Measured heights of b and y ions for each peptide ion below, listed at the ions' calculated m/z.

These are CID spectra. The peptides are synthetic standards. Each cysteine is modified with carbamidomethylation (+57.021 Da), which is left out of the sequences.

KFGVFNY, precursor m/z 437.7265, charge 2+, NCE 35
m=182.081 i=55.0 = y1
m=276.171 i=17.0 = b2
m=296.124 i=30.0 = y2
m=333.192 i=7.0 = b3
m=347.190 i=6.0 = b6²⁺
m=432.261 i=16.0 = b4
m=443.193 i=21.0 = y3
m=542.261 i=4.0 = y4
m=579.329 i=51.0 = b5
m=599.282 i=12.0 = y5
m=693.372 i=100.0 = b6
m=746.351 i=1.0 = y6

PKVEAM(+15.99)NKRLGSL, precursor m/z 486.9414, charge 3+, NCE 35
m=226.155 i=8.0 = b2
m=325.223 i=3.0 = b3
m=394.243 i=2.0 = y7²⁺
m=454.266 i=11.0 = b4
m=457.742 i=2.0 = b8²⁺
m=467.761 i=4.0 = y8²⁺
m=503.279 i=8.0 = y9²⁺
m=535.792 i=3.0 = b9²⁺
m=545.341 i=3.0 = y5
m=567.800 i=9.0 = y10²⁺
m=592.334 i=2.0 = b10²⁺
m=617.335 i=100.0 = y11²⁺
m=620.845 i=2.0 = b11²⁺
m=664.361 i=9.0 = b12²⁺
m=672.339 i=4.0 = b6
m=673.436 i=7.0 = y6
m=681.382 i=33.0 = y12²⁺
m=787.478 i=2.0 = y7

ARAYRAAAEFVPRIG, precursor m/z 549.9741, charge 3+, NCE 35
m=173.116 i=1.4 = y3²⁺
m=189.123 i=1.4 = y2
m=221.642 i=2.9 = y4²⁺
m=228.146 i=4.3 = b2
m=271.176 i=2.9 = y5²⁺
m=299.183 i=2.9 = b3
m=309.677 i=21.4 = b5²⁺
m=345.224 i=7.1 = y3
m=380.714 i=7.1 = b7²⁺
m=409.232 i=2.9 = y7²⁺
m=416.233 i=7.1 = b8²⁺
m=442.277 i=71.4 = y4
m=462.246 i=11.4 = b4
m=480.269 i=1.4 = y9²⁺
m=480.754 i=41.4 = b9²⁺
m=515.788 i=11.4 = y10²⁺
m=541.346 i=41.4 = y5
m=554.288 i=25.7 = b10²⁺
m=593.838 i=4.3 = y11²⁺
m=603.823 i=70.0 = b11²⁺
m=618.347 i=1.4 = b5
m=652.349 i=15.7 = b12²⁺
m=675.370 i=14.3 = y12²⁺
m=688.414 i=61.4 = y6
m=689.384 i=25.7 = b6
m=710.888 i=100.0 = y13²⁺
m=730.399 i=15.7 = b13²⁺
m=760.421 i=5.7 = b7
m=786.942 i=7.1 = b14²⁺
m=817.457 i=18.6 = y7
m=831.458 i=4.3 = b8
m=888.494 i=12.9 = y8
m=959.531 i=5.7 = y9
m=960.501 i=2.9 = b9
m=1030.568 i=7.1 = y10

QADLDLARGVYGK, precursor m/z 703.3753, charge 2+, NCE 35
m=204.134 i=11.9 = y2
m=315.130 i=11.9 = b3
m=367.198 i=64.4 = y3
m=428.214 i=6.8 = b4
m=432.259 i=44.1 = y8²⁺
m=442.235 i=3.4 = b8²⁺
m=466.266 i=1.7 = y4
m=470.746 i=3.4 = b9²⁺
m=489.772 i=8.5 = y9²⁺
m=520.280 i=5.1 = b10²⁺
m=523.287 i=27.1 = y5
m=543.241 i=23.7 = b5
m=546.314 i=96.6 = y10²⁺
m=601.812 i=6.8 = b11²⁺
m=603.828 i=55.9 = y11²⁺
m=630.323 i=39.0 = b12²⁺
m=639.346 i=32.2 = y12²⁺
m=656.325 i=5.1 = b6
m=679.389 i=20.3 = y6
m=727.362 i=3.4 = b7
m=750.426 i=33.9 = y7
m=863.510 i=100.0 = y8
m=883.463 i=13.6 = b8
m=940.485 i=3.4 = b9
m=978.537 i=40.7 = y9
m=1039.553 i=52.5 = b10
m=1091.621 i=42.4 = y10
m=1202.616 i=30.5 = b11
m=1206.648 i=27.1 = y11
m=1259.638 i=20.3 = b12
m=1277.685 i=16.9 = y12

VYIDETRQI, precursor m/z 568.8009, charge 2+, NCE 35
m=260.160 i=8.0 = y2
m=263.139 i=63.0 = b2
m=376.223 i=15.0 = b3
m=416.262 i=14.0 = y3
m=437.735 i=15.0 = y7²⁺
m=439.224 i=2.0 = b7²⁺
m=491.250 i=12.0 = b4
m=503.254 i=44.0 = b8²⁺
m=517.309 i=25.0 = y4
m=519.267 i=11.0 = y8²⁺
m=620.293 i=9.0 = b5
m=646.352 i=20.0 = y5
m=721.340 i=5.0 = b6
m=761.379 i=73.0 = y6
m=874.463 i=100.0 = y7
m=877.441 i=31.0 = b7
m=1005.500 i=11.0 = b8
m=1037.526 i=3.0 = y8

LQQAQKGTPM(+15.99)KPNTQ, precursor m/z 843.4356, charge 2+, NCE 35
m=441.246 i=15.4 = b4
m=459.220 i=76.9 = y4
m=569.304 i=61.5 = b5
m=587.315 i=23.1 = y5
m=614.329 i=7.7 = b11²⁺
m=658.835 i=7.7 = y12²⁺
m=697.399 i=23.1 = b6
m=719.877 i=46.1 = b13²⁺
m=722.864 i=69.2 = y13²⁺
m=770.401 i=15.4 = b14²⁺
m=786.894 i=46.1 = y14²⁺
m=831.403 i=100.0 = y7
m=855.468 i=61.5 = b8
m=932.451 i=30.8 = y8
m=989.472 i=100.0 = y9
m=1099.556 i=30.8 = b10
m=1117.567 i=69.2 = y10
m=1227.651 i=92.3 = b11
m=1245.626 i=15.4 = y11
m=1316.663 i=30.8 = y12

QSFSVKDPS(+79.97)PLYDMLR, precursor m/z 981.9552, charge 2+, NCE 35
m=419.243 i=10.0 = y3
m=534.270 i=5.0 = y4
m=549.267 i=1.0 = b5
m=586.265 i=2.0 = y9²⁺
m=677.362 i=4.0 = b6
m=707.825 i=17.0 = y11²⁺
m=757.360 i=15.0 = y12²⁺
m=772.837 i=2.0 = b13²⁺
m=792.389 i=10.0 = b7
m=800.876 i=5.0 = y13²⁺
m=810.418 i=1.0 = y6
m=874.410 i=9.0 = y14²⁺
m=907.471 i=2.0 = y7
m=917.926 i=4.0 = y15²⁺
m=1074.469 i=4.0 = y8
m=1153.493 i=1.0 = b10
m=1171.522 i=100.0 = y9
m=1286.549 i=23.0 = y10
m=1414.644 i=4.0 = y11
m=1429.640 i=2.0 = b12

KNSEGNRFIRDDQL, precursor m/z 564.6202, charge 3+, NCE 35
m=243.145 i=5.0 = b2
m=260.160 i=3.0 = y2
m=375.187 i=2.0 = y3
m=393.696 i=1.0 = b7²⁺
m=459.220 i=1.0 = b4
m=467.230 i=2.0 = b8²⁺
m=516.241 i=3.0 = b5
m=523.773 i=1.0 = b9²⁺
m=531.788 i=1.0 = y8²⁺
m=617.320 i=18.0 = y10²⁺
m=659.337 i=10.0 = b11²⁺
m=681.842 i=7.0 = y11²⁺
m=716.850 i=29.0 = b12²⁺
m=725.358 i=65.0 = y12²⁺
m=759.400 i=1.0 = y6
m=780.879 i=6.0 = b13²⁺
m=782.379 i=100.0 = y13²⁺
m=906.468 i=2.0 = y7